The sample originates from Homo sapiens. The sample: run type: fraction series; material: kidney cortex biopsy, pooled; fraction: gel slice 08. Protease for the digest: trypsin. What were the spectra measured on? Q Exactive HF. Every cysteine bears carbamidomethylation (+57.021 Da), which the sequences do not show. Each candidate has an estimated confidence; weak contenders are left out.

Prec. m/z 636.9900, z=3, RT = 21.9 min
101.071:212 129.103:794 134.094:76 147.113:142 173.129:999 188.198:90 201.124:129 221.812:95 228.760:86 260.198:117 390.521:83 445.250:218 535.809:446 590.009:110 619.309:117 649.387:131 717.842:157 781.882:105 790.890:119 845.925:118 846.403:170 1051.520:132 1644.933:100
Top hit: SLQEQGSKSEGESSSKLK (strong)
Modifications: none; Molecular formula: C77H133N23O33; Bond coverage: 6 of 17; Protein match: Protein Hook homolog 1 (HOOK1, Q9UJC3); Location: 530-547; Order not fixed by the main ion series: S1-L2, E4-K8, S9-E12, S13-K16
Fragment ions: {"101.071": "Imm-Q", "129.103": "y1-H2O", "147.113": "y1", "173.129": "a2", "201.124": "b2", "260.198": "y2", "649.387": "y6", "781.882": "y15-H2O++", "790.890": "y15++", "845.925": "y16-H2O++", "846.403": "y16-NH3++", "1051.520": "y10"}